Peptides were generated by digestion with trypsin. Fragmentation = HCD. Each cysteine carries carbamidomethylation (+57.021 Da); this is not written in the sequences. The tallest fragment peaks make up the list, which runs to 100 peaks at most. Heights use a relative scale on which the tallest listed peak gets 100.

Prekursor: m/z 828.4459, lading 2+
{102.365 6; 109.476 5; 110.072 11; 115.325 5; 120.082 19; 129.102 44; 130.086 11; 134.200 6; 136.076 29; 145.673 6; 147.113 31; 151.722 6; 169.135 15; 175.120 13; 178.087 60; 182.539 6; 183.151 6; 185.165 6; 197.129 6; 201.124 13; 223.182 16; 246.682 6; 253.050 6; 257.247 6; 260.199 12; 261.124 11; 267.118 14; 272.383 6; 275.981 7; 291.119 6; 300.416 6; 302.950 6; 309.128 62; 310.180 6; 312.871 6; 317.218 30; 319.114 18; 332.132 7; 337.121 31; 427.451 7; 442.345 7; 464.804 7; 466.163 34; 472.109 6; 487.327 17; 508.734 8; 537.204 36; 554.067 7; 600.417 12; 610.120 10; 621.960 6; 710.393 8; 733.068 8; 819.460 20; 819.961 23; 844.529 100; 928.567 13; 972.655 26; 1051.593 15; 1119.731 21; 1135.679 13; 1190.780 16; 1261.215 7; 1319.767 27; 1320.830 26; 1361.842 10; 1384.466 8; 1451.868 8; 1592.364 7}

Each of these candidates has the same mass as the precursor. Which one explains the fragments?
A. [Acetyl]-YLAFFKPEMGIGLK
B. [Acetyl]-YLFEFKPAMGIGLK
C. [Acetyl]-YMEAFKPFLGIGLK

C, namely [Acetyl]-YMEAFKPFLGIGLK. The b and y ion matches total 4 for A, 4 for B and 10 for C.

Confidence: secure, 99%
Peaks accounted for:
844.529,y8
309.128,a2
178.087,a1
129.102,y1-H2O
537.204,b4
466.163,b3
147.113,y1
337.121,b2
317.218,y3
136.076,Y immonium
1319.767,y12
120.082,F immonium
319.114,b2-H2O
487.327,y5
600.417,y6
260.199,y2
130.086,y1-NH3